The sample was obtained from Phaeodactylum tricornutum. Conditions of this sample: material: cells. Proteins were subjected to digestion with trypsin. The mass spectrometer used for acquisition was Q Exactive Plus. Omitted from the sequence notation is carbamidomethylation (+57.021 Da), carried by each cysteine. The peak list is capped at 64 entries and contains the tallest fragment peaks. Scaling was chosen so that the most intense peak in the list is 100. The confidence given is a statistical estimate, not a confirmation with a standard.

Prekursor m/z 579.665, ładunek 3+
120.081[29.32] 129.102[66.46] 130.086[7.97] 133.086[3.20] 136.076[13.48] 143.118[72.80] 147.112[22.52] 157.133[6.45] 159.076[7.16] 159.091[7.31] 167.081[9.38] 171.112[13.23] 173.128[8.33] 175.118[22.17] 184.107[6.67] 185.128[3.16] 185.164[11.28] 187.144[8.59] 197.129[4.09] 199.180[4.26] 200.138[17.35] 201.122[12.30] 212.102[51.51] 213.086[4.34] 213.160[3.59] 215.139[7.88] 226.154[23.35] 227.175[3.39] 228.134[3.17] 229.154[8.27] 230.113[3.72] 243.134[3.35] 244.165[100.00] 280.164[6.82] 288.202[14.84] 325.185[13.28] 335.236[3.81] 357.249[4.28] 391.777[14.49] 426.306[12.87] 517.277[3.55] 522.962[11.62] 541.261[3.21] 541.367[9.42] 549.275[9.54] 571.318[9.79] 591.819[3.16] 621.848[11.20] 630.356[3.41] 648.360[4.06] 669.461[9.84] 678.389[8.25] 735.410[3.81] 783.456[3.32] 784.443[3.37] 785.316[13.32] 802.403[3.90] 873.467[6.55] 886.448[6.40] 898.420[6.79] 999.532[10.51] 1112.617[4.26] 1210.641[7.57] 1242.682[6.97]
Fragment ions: 147.112 y1+ +K, 244.165 y2+ +P, 357.249 y3+ +I, 541.367 y5+ +AL, 669.461 y6+ +K, 335.236 y6++, 391.777 y7++ +I, 571.318 y10++ +DED, 1242.682 y11+ +T, 621.848 y11++, 678.389 y12++ +L, 735.410 y13++ +N, 522.962 y14+++ +P, 171.112 b2+ +GI, 129.102 y1-H2O+, 130.086 y1-NH3+, 226.154 y2-H2O+, 143.118 a2+, 325.185 IPN internal, 426.306 IKAL internal, 541.261 PNLTD internal
Call: GIPNLTDEDIKALIPK (prob. 0.99)
Backbone bonds with an ion: 11 of 15
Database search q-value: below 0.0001
Order not fixed by the main ion series: G1-I2, D7-D9, A12-L13